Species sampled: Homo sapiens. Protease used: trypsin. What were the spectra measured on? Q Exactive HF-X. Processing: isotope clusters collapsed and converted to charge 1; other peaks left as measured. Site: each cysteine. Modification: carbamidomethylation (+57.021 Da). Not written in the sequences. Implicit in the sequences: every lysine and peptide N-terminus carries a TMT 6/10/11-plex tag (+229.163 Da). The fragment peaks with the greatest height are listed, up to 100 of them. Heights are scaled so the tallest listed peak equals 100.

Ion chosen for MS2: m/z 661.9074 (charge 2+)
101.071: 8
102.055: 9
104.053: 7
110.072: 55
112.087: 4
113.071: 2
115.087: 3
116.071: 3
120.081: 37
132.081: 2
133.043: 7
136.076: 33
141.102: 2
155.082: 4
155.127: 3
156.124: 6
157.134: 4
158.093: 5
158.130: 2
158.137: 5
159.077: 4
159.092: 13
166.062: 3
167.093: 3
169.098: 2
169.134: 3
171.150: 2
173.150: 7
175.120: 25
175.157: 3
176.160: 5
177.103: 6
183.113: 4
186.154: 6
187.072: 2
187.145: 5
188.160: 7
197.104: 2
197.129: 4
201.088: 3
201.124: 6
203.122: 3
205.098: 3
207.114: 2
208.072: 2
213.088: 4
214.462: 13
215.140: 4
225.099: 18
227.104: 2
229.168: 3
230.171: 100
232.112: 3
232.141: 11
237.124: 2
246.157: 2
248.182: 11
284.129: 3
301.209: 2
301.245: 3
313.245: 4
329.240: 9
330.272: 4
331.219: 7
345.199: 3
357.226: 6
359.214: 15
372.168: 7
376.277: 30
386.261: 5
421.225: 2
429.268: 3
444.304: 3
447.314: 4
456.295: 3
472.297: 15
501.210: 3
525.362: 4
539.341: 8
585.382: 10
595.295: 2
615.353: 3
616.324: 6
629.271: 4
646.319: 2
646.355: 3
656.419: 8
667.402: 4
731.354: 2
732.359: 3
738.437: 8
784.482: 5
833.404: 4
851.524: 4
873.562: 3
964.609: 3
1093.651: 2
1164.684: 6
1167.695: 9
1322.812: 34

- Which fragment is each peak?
  y1 +K 376.277, y2 +Y 539.341, y3 +Q 667.402, y4 +A 738.437, y5 +L 851.524, y6 +L 964.609, b1 +E 359.214, b2 +L 472.297, b3 +L 585.382, b4 +A 656.419, b5 +Q 784.482, a1 331.219, a2 444.304, p 1322.812, immonium Q 101.071, immonium E 102.055, immonium Y 136.076, cleaved tag 230.171

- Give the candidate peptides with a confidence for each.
  - ELLAQYK [confident]

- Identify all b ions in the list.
  b1, b2, b3, b4 and b5.

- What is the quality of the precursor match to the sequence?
  The computed m/z is 661.9078; the error is therefore -0.7 ppm.

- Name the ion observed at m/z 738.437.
  m/z 738.437 represents y4, namely the last 4 residues (AQYK), charge 1+.

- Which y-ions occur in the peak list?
  y1, y2, y3, y4, y5 and y6.